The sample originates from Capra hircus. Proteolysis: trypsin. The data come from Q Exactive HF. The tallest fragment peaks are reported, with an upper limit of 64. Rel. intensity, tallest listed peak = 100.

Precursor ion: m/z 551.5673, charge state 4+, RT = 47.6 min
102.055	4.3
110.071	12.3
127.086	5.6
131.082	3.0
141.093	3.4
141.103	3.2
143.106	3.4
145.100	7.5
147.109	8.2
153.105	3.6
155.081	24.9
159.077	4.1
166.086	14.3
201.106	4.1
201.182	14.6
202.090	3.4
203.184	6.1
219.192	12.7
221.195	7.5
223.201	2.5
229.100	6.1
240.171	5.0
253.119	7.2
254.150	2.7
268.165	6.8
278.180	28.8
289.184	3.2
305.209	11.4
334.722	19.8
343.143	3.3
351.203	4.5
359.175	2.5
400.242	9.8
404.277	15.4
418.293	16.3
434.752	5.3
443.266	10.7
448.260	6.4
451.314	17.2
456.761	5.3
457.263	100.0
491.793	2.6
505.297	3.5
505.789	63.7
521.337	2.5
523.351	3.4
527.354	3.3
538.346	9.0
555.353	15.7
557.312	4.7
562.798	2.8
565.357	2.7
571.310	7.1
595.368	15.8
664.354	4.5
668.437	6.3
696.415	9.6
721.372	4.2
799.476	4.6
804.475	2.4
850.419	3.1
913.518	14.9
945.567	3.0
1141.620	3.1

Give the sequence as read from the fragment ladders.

Precursor m/z = 551.5673, charge = 4+, neutral mass = 2202.240 Da.

Series: y; read from: C-terminus; start: water plus a proton (19.018):
y1 451.314: +432.296 = K(+304.21)
y2 538.346: +87.032 = S
y3 595.368: +57.022 = G
y4 696.415: +101.047 = T
Mass difference, last y ion to MH+: 1506.83 = a gap, left open

b series, reading in from the N-terminus, initial value a proton (1.007):
b1 418.293: +417.286 = L/I with the terminal +304.21
b2 555.353: +137.060 = H
b3 668.437: +113.084 = L/I
b4 799.476: +131.039 = M
b5 913.518: +114.042 = N
b7 1141.620: +228.102 = a gap, perhaps D + L/I, or E + V, or M + P, or N + N

Between the cleavages of b 1141.620 and y 696.415, by the precursor mass: 366.22 = a gap, left open

Combined: [+304.2054]-LHLMN<228.102><366.22>TGSK[+304.2054]. These steps give only the mass of each gap. L = Leu or Ile.

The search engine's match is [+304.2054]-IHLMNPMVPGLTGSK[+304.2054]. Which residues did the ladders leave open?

228.102: PM, 228.093 by calculation
366.22: VPGL, 366.227 by calculation
The whole peptide comes to 2202.248 Da, against 2202.240 measured.

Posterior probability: 0.99
Peak identities:
110.07  imm. H
127.09  internal-PG-28
131.08  internal-TG-28
155.08  internal-PG
159.08  internal-TG
201.11  internal-PM-28
229.10  internal-PM
254.15  internal-VPG
268.17  internal-PGL
278.18  b2^2+
289.18  y3-18^2+
305.21  tag ion
334.72  b3^2+
343.14  internal-MNP
359.18  internal-LMN
400.24  b4^2+
418.29  b1
448.26  b5-18^2+
451.31  y1
457.26  b5^2+
505.79  b6^2+
527.35  a2
538.35  y2
555.35  b2
562.80  b7-17^2+
571.31  b7^2+
595.37  y3
668.44  b3
696.42  y4
799.48  b4
913.52  b5
945.57  y7-18
1141.62  b7